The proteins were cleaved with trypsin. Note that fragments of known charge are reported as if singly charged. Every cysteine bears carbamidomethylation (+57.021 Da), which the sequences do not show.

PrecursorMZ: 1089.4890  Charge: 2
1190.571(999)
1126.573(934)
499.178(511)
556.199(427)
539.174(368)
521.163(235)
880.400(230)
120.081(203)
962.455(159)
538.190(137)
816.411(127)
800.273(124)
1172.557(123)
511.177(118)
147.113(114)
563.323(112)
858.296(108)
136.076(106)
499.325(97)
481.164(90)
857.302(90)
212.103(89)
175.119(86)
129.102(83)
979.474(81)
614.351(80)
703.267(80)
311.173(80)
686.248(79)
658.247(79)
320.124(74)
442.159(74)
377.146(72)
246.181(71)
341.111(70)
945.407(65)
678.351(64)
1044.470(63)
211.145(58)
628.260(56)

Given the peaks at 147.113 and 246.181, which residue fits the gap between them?
Between the peaks lies a gap of 99.068, matching valine (V), for which the residue mass is 99.068.

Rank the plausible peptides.
[-17.0265]-QSENGGFDGIPNVSDDM[+15.9949]GIVK
ID confidence: 0.99

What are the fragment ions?
120.081: immonium F, 129.102: y1-H2O, 147.113: y1, 211.145: IP internal, 212.103: PN internal, 246.181: y2, 311.173: PNV internal, 320.124: GFD internal, 377.146: GGFD internal, 442.159: b4, 481.164: b5-H2O, 499.178: b5, 499.325: y5-CH4SO, 538.190: b6-H2O, 539.174: b6-NH3, 556.199: b6, 563.323: y5, 614.351: y6-CH4SO, 628.260: PNVSDD internal, 678.351: y6, 686.248: b7-NH3, 703.267: b7, 816.411: y8-CH4SO, 857.302: b9-H2O, 858.296: b9-NH3, 880.400: y8, 962.455: y9-NH3, 979.474: y9, 1126.573: y11-CH4SO, 1172.557: y11-H2O, 1190.571: y11

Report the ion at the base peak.
The signal at m/z 1190.571 is annotated y11: the last 11 residues (PNVSDDMGIVK), charge 1+.

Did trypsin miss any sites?
The peptide contains none.

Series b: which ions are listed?
b4, b5, b6 and b7.

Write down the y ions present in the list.
y1, y2, y5, y6, y8, y9 and y11.